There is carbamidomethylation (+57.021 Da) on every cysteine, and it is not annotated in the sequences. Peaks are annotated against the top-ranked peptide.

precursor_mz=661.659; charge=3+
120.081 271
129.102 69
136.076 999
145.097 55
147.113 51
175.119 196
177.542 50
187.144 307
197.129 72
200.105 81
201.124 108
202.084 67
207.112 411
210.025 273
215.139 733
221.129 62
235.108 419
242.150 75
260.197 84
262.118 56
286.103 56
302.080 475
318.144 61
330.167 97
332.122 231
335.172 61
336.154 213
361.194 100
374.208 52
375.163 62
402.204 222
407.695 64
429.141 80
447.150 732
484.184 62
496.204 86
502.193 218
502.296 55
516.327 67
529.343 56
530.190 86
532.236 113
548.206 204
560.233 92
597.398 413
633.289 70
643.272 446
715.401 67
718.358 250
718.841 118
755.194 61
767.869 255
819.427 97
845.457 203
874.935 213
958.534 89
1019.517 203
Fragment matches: immonium Y at 136.08 | y1 at 175.12 | a2 at 207.11 | b2 at 235.11 | b3-H2O at 318.14 | b3 at 336.15 | y4 at 516.33 | y14^2 at 767.87 | y7 at 819.43 | y16^2 at 874.94 | y9 at 1019.52
Likeliest peptide: YATLVDTAEAETSDVNKR [0.90]
Modified residues: none | Matched intensity: 30% | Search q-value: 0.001 | Organism: Liquorilactobacillus hordei | Measured neutral mass: 1981.955 Da

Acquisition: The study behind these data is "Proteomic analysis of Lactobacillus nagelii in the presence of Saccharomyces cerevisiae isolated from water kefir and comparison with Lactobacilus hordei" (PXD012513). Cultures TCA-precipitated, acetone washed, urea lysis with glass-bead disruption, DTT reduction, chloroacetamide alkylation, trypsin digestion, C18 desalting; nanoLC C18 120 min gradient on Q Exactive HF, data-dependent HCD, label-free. Recorded for this sample: organism: Liquorilactobacillus hordei; strain: TMW 1.1822; material: whole culture cells; treatment: none (single culture); time: 10 hour; medium: water kefir medium. Digestion enzyme: trypsin. Run on Q Exactive HF, fragmented with HCD.